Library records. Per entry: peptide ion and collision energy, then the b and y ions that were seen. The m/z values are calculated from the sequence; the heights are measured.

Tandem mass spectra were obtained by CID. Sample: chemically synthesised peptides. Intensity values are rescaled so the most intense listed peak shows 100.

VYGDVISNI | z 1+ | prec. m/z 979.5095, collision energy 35
320.160, 1.0 <b3>
333.177, 2.0 <y3>
435.187, 27.0 <b4>
446.261, 15.0 <y4>
534.256, 35.0 <b5>
545.329, 7.0 <y5>
647.340, 100.0 <b6>
660.356, 2.0 <y6>
717.378, 26.0 <y7>
734.372, 21.0 <b7>
848.415, 64.0 <b8>
880.441, 4.0 <y8>

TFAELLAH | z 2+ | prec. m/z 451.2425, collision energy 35
156.077, 20.0 <y1>
227.114, 30.0 <y2>
249.123, 35.0 <b2>
291.666, 1.0 <y5++>
320.160, 13.0 <b3>
327.184, 1.0 <y6++>
340.198, 8.0 <y3>
400.719, 6.0 <y7++>
562.287, 38.0 <b5>
582.325, 19.0 <y5>
653.362, 100.0 <y6>
675.371, 4.0 <b6>
746.408, 7.0 <b7>
800.430, 1.0 <y7>

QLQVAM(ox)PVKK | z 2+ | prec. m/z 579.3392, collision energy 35
242.150, 22.2 <b2>
275.208, 16.7 <y2>
370.208, 22.2 <b3>
394.739, 11.1 <y7++>
458.768, 22.2 <y8++>
469.277, 22.2 <b4>
471.329, 61.1 <y4>
506.286, 16.7 <b9++>
515.310, 33.3 <y9++>
540.314, 11.1 <b5>
618.364, 33.3 <y5>
687.349, 16.7 <b6>
689.401, 100.0 <y6>
788.470, 77.8 <y7>
883.471, 27.8 <b8>
916.528, 94.4 <y8>
1011.566, 27.8 <b9>
1029.613, 11.1 <y9>